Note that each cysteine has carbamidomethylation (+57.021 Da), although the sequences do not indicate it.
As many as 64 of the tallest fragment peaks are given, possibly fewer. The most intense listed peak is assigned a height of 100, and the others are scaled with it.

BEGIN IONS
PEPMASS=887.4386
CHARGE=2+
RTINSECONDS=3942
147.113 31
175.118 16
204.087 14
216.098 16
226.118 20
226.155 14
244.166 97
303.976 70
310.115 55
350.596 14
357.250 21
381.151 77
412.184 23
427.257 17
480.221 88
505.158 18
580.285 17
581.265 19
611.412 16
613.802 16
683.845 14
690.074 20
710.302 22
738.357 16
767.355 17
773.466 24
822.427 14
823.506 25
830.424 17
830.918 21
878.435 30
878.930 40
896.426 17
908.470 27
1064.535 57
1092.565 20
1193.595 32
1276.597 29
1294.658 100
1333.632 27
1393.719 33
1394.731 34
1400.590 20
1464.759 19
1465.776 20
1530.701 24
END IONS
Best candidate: N[+0.9840]GHAVTEGVSETSFLPK
Estimated confidence: favoured, 80%
Next best: -
Peak assignments: y(12)+ at 1294.658; y(2)+ at 244.166; b(5)+ at 480.221; b(4)+ at 381.151; b(3)+ at 310.115; parent-NH3++ at 878.930; y(13)+ M+1 at 1394.731; y(13)+ at 1393.719; y(11)+ at 1193.595; y(1)+ at 147.113; parent-H2O++ at 878.435; y(8)+ at 908.470; b(15)+ at 1530.701; b(7)+ at 710.302; y(3)+ at 357.250; b(14)-NH3+ at 1400.590; y(14)+ at 1464.759; b(6)+ at 581.265; y(2)-H2O+ at 226.155

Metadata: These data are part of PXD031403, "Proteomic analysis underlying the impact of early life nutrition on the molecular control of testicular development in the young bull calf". Material from Bos taurus was analysed. Conditions of this sample: material: testes parenchyma. The protein sample was treated with trypsin for digestion. Mass spectrometer Q Exactive, fragmentation HCD.